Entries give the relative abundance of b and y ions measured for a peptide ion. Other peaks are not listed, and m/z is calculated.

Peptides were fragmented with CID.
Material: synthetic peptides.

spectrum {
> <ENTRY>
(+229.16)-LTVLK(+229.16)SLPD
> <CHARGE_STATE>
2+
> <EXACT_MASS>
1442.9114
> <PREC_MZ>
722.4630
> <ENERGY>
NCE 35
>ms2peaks
231.098(30) (y2), 343.254(100) (b1), 344.182(30) (y3), 444.302(70) (b2), 507.360(170) (b5^2+),
543.370(90) (b3), 551.339(609) (y8^2+), 607.418(999) (b7^2+), 655.944(60) (b8^2+), 656.454(130) (b4),
788.472(70) (y5), 901.556(80) (y6), 1000.624(40) (y7), 1013.712(20) (b5), 1100.744(20) (b6),
1101.672(120) (y8), 1213.828(40) (b7)
}

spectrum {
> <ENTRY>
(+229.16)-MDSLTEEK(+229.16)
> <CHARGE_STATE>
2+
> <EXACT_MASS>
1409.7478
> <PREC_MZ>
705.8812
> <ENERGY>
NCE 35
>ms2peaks
361.211(130) (b1), 376.276(360) (y1), 476.238(999) (b2), 505.318(420) (y2), 563.270(210) (b3),
634.361(170) (y3), 676.354(220) (b4), 735.409(370) (y4), 777.401(150) (b5), 848.493(140) (y5),
906.444(300) (b6), 935.525(929) (y6), 1035.487(310) (b7), 1050.552(270) (y7)
}

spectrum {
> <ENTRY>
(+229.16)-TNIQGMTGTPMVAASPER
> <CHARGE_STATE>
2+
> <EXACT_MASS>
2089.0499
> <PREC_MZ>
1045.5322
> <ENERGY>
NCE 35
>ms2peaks
331.218(81) (b1), 401.214(172) (y3), 445.261(343) (b2), 479.245(10) (y9^2+), 488.246(111) (y4),
529.769(40) (y10^2+), 558.345(464) (b3), 559.283(222) (y5), 630.321(262) (y6), 686.403(545) (b4),
702.834(30) (y14^2+), 729.389(131) (y7), 743.425(373) (b5), 860.429(91) (y8), 874.465(434) (b6),
880.427(20) (y17^2+), 957.482(999) (y9), 975.513(313) (b7), 1032.535(131) (b8), 1058.530(141) (y10),
1115.551(545) (y11), 1133.582(666) (b9), 1216.599(545) (y12), 1230.635(40) (b10), 1347.640(131) (y13),
1361.675(161) (b11), 1404.661(989) (y14), 1460.744(141) (b12), 1531.781(192) (b13), 1532.720(484) (y15),
1602.818(161) (b14), 1645.804(141) (y16), 1689.850(121) (b15), 1759.847(141) (y17), 1915.946(101) (b17)
}

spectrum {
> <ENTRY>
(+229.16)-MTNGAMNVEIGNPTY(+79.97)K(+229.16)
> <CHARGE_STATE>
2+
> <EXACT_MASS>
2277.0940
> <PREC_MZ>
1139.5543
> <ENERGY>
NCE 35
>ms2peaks
361.211(60) (b1), 376.276(270) (y1), 462.258(60) (b2), 576.301(130) (b3), 619.305(150) (y2),
633.323(350) (b4), 665.336(20) (y9^2+), 704.360(300) (b5), 720.353(999) (y3), 722.358(30) (y10^2+),
787.878(90) (y11^2+), 817.406(669) (y4), 823.397(70) (y12^2+), 835.400(230) (b6), 851.907(100) (y13^2+),
908.929(140) (y14^2+), 931.449(200) (y5), 949.443(480) (b7), 959.453(100) (y15^2+), 988.470(839) (y6),
1048.512(629) (b8), 1101.554(430) (y7), 1177.554(430) (b9), 1230.597(60) (y8), 1290.638(440) (b10),
1329.665(100) (y9), 1347.660(160) (b11), 1443.708(150) (y10), 1461.703(539) (b12), 1558.755(20) (b13),
1574.749(130) (y11), 1645.786(10) (y12), 1659.803(50) (b14), 1702.807(50) (y13), 1816.850(30) (y14),
1902.833(60) (b15), 1917.898(70) (y15)
}

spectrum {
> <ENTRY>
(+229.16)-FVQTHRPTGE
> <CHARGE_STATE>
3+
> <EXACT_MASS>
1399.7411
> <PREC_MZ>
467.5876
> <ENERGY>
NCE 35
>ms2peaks
148.060(130) (y1), 205.082(120) (y2), 306.130(50) (y3), 399.199(779) (y7^2+), 403.182(539) (y4),
421.740(80) (b5^2+), 476.307(909) (b2), 499.790(719) (b6^2+), 512.762(20) (y9^2+), 548.317(60) (b7^2+),
559.283(999) (y5), 598.841(220) (b8^2+), 604.366(939) (b3), 627.351(619) (b9^2+), 696.342(989) (y6),
705.413(500) (b4), 797.390(549) (y7), 842.472(50) (b5), 925.449(20) (y8)
}

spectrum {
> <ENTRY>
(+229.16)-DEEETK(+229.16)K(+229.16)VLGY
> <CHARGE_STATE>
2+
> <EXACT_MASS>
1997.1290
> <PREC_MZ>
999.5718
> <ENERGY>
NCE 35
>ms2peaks
345.197(130) (b1), 404.760(30) (y5^2+), 474.240(60) (b2), 583.389(40) (y6^2+), 603.282(100) (b3),
633.913(120) (y7^2+), 698.434(160) (y8^2+), 732.325(130) (b4), 762.956(80) (y9^2+), 774.448(460) (b7^2+),
808.513(140) (y5), 823.982(759) (b8^2+), 827.477(509) (y10^2+), 833.373(90) (b5), 880.524(999) (b9^2+),
909.035(589) (b10^2+), 1165.771(50) (y6), 1190.630(70) (b6), 1266.819(100) (y7), 1395.861(80) (y8),
1524.904(70) (y9), 1547.888(10) (b7), 1653.946(70) (y10)
}